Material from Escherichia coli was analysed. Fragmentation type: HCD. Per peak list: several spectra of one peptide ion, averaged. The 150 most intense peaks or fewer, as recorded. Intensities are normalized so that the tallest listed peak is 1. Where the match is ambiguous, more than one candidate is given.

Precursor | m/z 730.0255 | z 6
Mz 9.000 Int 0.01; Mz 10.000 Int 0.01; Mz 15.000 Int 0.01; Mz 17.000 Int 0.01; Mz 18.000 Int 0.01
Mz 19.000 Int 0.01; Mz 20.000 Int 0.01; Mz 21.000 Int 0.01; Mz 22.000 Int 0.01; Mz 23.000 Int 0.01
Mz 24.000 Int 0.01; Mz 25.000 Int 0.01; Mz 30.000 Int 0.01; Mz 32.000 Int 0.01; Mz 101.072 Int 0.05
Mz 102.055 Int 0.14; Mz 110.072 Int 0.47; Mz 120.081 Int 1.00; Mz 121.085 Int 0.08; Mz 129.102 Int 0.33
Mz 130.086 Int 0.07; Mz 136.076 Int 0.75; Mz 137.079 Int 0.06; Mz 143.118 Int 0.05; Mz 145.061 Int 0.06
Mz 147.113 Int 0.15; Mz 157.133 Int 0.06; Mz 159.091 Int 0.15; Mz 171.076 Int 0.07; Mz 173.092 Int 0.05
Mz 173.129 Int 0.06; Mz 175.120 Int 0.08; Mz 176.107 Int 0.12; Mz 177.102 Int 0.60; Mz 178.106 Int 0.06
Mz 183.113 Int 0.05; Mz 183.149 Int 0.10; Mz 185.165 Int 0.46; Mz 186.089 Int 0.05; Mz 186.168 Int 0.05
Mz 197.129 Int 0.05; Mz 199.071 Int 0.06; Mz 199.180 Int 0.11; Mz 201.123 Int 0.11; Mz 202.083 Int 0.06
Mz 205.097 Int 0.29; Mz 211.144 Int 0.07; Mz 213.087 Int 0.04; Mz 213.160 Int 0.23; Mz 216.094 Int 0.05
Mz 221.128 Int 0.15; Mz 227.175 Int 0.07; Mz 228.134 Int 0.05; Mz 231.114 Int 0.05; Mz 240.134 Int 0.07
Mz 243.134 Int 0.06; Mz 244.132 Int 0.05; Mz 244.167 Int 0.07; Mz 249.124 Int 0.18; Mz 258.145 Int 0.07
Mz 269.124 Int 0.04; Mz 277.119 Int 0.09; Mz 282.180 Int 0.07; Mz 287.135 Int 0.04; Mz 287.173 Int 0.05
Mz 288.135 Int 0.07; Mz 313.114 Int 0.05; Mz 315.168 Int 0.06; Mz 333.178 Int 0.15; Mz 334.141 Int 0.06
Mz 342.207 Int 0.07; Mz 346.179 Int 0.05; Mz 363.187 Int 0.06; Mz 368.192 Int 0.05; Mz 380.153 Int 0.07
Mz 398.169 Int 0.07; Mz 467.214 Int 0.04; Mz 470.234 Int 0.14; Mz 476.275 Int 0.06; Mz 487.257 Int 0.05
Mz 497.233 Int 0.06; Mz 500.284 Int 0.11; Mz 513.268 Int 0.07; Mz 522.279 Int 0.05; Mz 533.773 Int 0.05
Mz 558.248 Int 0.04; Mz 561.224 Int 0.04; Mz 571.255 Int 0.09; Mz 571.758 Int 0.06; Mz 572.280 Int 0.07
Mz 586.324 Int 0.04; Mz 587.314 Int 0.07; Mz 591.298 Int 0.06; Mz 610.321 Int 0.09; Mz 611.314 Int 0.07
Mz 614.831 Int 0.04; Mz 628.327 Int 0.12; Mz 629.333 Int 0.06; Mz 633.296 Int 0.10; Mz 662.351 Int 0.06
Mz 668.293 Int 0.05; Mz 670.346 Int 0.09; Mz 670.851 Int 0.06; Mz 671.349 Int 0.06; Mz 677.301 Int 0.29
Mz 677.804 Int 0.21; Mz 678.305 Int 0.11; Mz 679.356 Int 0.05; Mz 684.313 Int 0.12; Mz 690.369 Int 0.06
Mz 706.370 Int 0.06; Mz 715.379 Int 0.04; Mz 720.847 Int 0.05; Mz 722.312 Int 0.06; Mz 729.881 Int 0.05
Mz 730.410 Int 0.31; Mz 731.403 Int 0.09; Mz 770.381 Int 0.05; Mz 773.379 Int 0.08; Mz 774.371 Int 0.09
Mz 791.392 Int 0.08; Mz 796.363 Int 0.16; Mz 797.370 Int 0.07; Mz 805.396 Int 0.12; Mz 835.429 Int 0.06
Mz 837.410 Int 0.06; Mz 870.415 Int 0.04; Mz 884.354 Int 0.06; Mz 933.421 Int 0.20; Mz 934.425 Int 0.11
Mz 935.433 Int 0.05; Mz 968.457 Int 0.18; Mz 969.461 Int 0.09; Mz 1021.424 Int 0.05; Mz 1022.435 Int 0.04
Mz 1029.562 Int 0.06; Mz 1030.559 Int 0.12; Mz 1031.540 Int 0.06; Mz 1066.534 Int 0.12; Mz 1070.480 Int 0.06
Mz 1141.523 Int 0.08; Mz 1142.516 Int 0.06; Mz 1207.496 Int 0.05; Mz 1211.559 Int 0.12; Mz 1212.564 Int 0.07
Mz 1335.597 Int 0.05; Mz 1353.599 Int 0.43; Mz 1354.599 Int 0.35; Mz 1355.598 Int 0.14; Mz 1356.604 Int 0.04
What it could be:
#1 VIEANTYLSGVGFESGGLAAAHAVHN(deam)GLTAIPDAHHYYHGEK, probability 0.90
Modifications: deamidation on N26; Chemical formula: C196H288N54O61; Calculated mass: 4374.1094 Da; Backbone bonds with an ion: 14 of 41; Residues the ladder does not order: V1-I2, A4-T6, L8-A19, A20-I31, P32-D33, G40-E41
Ion assignments: 102.055 imm E; 110.072 imm H; 120.081 imm F; 121.085 imm F isotope; 129.102 y1-H2O; 130.086 y1-NH3; 136.076 imm Y; 137.079 imm Y isotope; 145.061 int. SG; 147.113 y1; 173.092 int. TA; 173.129 int. LS-CO; 177.102 int. GF-CO; 178.106 int. GF-CO isotope; 183.113 int. LS-H2O; 183.149 int. IP-CO; 185.165 a2; 186.089 int. AN; 186.168 a2 isotope; 201.123 int. LS; 202.083 int. SGG; 205.097 int. GF; 211.144 int. IP; 213.087 int. PD; 213.160 b2; 216.094 int. NT; 228.134 int. GGL; 243.134 int. IE; 244.132 int. SGV; 249.124 int. FE-CO; 258.145 y2-H2O; 269.124 int. ANT-H2O; 277.119 int. FE; 282.180 int. AIP; 287.135 int. ANT; 315.168 y3-H2O; 333.178 y3; 334.141 int. GFE; 342.207 b3; 467.214 y7++; 470.234 y4; 558.248 int. PDAHH; 571.255 y9++; 571.758 y9++ isotope; 610.321 b6-H2O; 611.314 b6-H2O isotope; 628.327 b6; 629.333 b6 isotope; 633.296 y5; 668.293 y11-H2O++; 677.301 y11++; 677.804 y11++ isotope; 678.305 y11++ 2nd isotope; 773.379 b7-H2O; 774.371 b7-NH3; 791.392 b7; 796.363 y6; 797.370 y6 isotope; 837.410 y23+++; 933.421 y7; 934.425 y7 isotope; 935.433 y7 2nd isotope; 1070.480 y8; 1141.523 y9; 1142.516 y9 isotope; 1211.559 y22-NH3++; 1335.597 y11-H2O; 1353.599 y11; 1354.599 y11 isotope; 1355.598 y11 2nd isotope; 1356.604 y11 3rd isotope